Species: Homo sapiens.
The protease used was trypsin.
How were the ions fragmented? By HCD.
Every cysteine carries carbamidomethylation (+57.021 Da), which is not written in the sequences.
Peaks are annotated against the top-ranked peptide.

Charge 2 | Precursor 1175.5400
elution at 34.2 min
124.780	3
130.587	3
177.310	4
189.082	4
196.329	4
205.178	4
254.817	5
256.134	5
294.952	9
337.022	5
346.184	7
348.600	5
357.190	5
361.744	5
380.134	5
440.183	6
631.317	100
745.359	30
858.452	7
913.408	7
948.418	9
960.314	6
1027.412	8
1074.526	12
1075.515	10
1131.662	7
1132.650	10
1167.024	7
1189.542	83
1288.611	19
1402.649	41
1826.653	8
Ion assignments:
- 346.184: y3 +GNR
- 631.317: y6 +PST
- 745.359: y7 +N
- 858.452: y8 +L
- 1074.526: y10 +SE
- 1189.542: y11 +N[Deamidated]
- 1288.611: y12 +V
- 1402.649: y13 +N
- 948.418: b10
- 1167.024: prec-NH3 2+
Peptide call: STGTETGSNINVN[Deamidated]SELNPSTGNR 0.90
Mods: deamidation on N13
Monoisotopic mass: 2349.0680 Da
Intensity explained: 71%
Source protein: Sister chromatid cohesion protein PDS5 homolog A (PDS5A, Q29RF7)